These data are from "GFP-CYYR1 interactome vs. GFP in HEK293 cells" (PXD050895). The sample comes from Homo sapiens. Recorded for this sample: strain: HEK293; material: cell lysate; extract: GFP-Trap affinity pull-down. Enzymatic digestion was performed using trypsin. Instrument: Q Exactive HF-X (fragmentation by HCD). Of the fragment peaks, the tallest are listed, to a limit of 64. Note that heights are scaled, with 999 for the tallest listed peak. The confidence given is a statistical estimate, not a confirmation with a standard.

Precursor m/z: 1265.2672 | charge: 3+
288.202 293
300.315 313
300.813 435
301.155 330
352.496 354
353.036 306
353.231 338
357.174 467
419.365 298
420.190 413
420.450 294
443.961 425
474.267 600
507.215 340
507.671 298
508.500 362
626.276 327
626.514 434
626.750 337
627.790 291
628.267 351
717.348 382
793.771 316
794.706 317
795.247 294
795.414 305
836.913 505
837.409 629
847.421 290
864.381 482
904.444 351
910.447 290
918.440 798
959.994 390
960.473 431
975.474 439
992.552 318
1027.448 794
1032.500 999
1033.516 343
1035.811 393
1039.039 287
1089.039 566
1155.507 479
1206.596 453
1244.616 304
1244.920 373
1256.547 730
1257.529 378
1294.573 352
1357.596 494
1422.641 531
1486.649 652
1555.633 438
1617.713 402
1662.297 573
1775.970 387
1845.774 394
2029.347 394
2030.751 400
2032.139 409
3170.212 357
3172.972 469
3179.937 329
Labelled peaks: y2 = 288.202, y4 = 474.267, y6 = 717.348, b14++ = 836.913, b14++ iso1 = 837.409, b7 = 847.421, y7 = 864.381, b15++ = 918.440, y8 = 1027.448, b17++ = 1032.500, b18++ = 1089.039, y9 = 1155.507, b10 = 1206.596, y10 = 1256.547, y21++ = 1294.573, y11 = 1357.596, y12-CH4SO = 1422.641, y12 = 1486.649, y15 = 1845.774
Candidate: FAEKEELM[Oxidation]LVHSLEYIDLMETTQYM[Oxidation]NEGELR
Match confidence: 90%
Not ruled out: none
Formula: C165H257N39O57S3
Monoisotopic mass: 3792.7573 Da
Error: +5.9 ppm
Explained intensity: 39%
Taxon: Homo sapiens